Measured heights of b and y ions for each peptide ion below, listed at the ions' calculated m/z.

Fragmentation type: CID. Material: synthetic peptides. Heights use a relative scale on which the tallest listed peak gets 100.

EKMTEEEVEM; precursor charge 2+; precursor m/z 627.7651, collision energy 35
258.145 3 b2
279.101 32 y2
378.169 15 y3
389.185 5 b3
439.184 1 b7^2
488.718 8 b8^2
490.233 14 b4
507.212 24 y4
553.240 62 b9^2
563.244 9 y9^2
619.276 28 b5
636.255 10 y5
748.318 22 b6
765.297 14 y6
866.345 8 y7
877.361 25 b7
976.429 100 b8
997.385 19 y8
1105.472 80 b9

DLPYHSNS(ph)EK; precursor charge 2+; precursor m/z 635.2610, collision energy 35
229.118 2 b2
276.155 2 y2
326.171 1 b3
391.147 1 y6^2
443.154 1 y3
472.679 74 y7^2
489.234 3 b4
521.206 100 y8^2
557.197 2 y4
562.208 1 b9^2
577.748 60 y9^2
626.293 36 b5
644.229 3 y5
713.325 1 b6
781.288 7 y6
827.368 1 b7
944.351 5 y7
1041.404 11 y8

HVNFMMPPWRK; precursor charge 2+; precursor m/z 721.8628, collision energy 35
237.135 16 b2
303.214 3 y2
351.178 5 b3
429.193 3 b7^2
477.720 3 b8^2
489.293 2 y3
498.246 13 b4
546.778 3 y8^2
570.760 2 b9^2
586.346 11 y4
603.799 6 y9^2
629.286 30 b5
648.810 41 b10^2
653.333 22 y10^2
683.399 100 y5
760.327 60 b6
814.439 32 y6
857.380 3 b7
945.480 21 y7
1092.548 19 y8
1140.512 3 b9
1206.591 90 y9
1296.613 3 b10
1305.659 8 y10

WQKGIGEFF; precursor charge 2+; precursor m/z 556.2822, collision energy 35
166.086 21 y1
313.155 96 y2
315.145 34 b2
399.213 2 y7^2
400.208 6 b7^2
442.197 11 y3
443.240 13 b3
463.243 4 y8^2
473.743 100 b8^2
499.219 17 y4
500.262 13 b4
612.303 4 y5
613.346 45 b5
669.324 19 y6
670.367 11 b6
797.419 92 y7
799.410 68 b7
925.478 11 y8
946.478 49 b8

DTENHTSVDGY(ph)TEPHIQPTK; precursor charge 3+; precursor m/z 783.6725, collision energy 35
248.160 1 y2
345.213 26 y3
346.124 5 b3
362.211 6 y6^2
410.737 41 y7^2
460.167 1 b4
473.272 7 y4
475.259 2 y8^2
500.204 2 b9^2
525.783 5 y9^2
528.715 2 b10^2
586.356 11 y5
597.226 9 b5
647.297 4 y10^2
650.230 6 b11^2
675.808 39 y11^2
698.274 15 b6
700.754 5 b12^2
723.415 9 y6
733.322 22 y12^2
765.275 100 b13^2
813.801 1 b14^2
820.468 54 y7
826.372 10 y14^2
876.896 18 y15^2
882.331 8 b15^2
884.374 9 b8
938.873 20 b16^2
945.425 16 y16^2
949.510 7 y8
999.401 21 b9
1002.902 60 b17^2
1050.558 13 y9
1051.429 4 b18^2
1056.423 5 b10
1066.968 2 y18^2
1101.952 8 b19^2
1299.453 6 b11
1465.636 1 y12
1529.543 13 b13

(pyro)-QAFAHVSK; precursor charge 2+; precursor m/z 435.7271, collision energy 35
147.113 30 y1
183.076 72 b2
234.145 48 y2
235.640 14 y4^2
269.624 6 b5^2
271.158 15 y5^2
319.158 5 b6^2
330.145 74 b3
333.213 70 y3
344.692 71 y6^2
362.674 13 b7^2
380.211 23 y7^2
401.182 32 b4
470.272 100 y4
538.241 84 b5
541.309 50 y5
637.309 55 b6
688.378 14 y6
724.341 62 b7
759.415 33 y7

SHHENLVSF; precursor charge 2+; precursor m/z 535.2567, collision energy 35
166.086 16 y1
225.098 2 b2
253.118 60 y2
352.187 5 y3
359.667 5 b6^2
362.157 1 b3
409.201 34 b7^2
452.717 100 b8^2
465.271 2 y4
491.200 2 b4
605.243 3 b5
718.327 15 b6
817.395 93 b7
845.415 1 y7
904.427 7 b8

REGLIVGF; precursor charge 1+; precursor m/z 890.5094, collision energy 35
286.151 7 b2
322.176 4 y3
343.172 6 b3
435.260 5 y4
456.257 7 b4
569.341 17 b5
605.366 3 y6
668.409 16 b6
725.430 100 b7
734.408 3 y7

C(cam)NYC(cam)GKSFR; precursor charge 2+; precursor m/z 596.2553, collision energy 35
175.119 6 y1
269.161 1 y4^2
275.081 39 b2
322.187 18 y2
377.687 4 y6^2
392.149 6 b6^2
409.219 100 y3
435.665 1 b7^2
438.144 52 b3
459.219 37 y7^2
509.199 7 b8^2
516.240 33 y8^2
537.314 15 y4
655.196 7 b5
754.366 96 y6
783.291 8 b6
870.323 6 b7
917.430 79 y7
1017.392 9 b8
1031.473 4 y8

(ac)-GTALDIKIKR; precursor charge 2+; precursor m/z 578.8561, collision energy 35
175.119 16 y1
201.087 14 b2
272.124 56 b3
303.214 13 y2
329.242 18 y5^2
371.211 1 b7^2
385.208 26 b4
386.756 11 y6^2
416.298 37 y3
443.298 33 y7^2
478.816 37 y8^2
491.800 4 b9^2
500.235 28 b5
529.340 23 y9^2
544.393 53 y4
613.319 9 b6
657.477 89 y5
741.414 1 b7
772.504 100 y6
854.498 21 b8
885.588 45 y7
956.625 8 y8
982.593 16 b9

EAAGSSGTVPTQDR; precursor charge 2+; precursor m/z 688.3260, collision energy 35
290.146 1 y2
416.178 1 b5
418.204 1 y3
503.210 1 b6
524.257 2 y10^2
560.231 3 b7
588.286 8 y12^2
616.305 100 y5
623.805 1 y13^2
661.279 8 b8
715.373 11 y6
760.347 18 b9
816.421 4 y7
873.442 11 y8
960.474 9 y9
1047.506 3 y10
1104.528 3 y11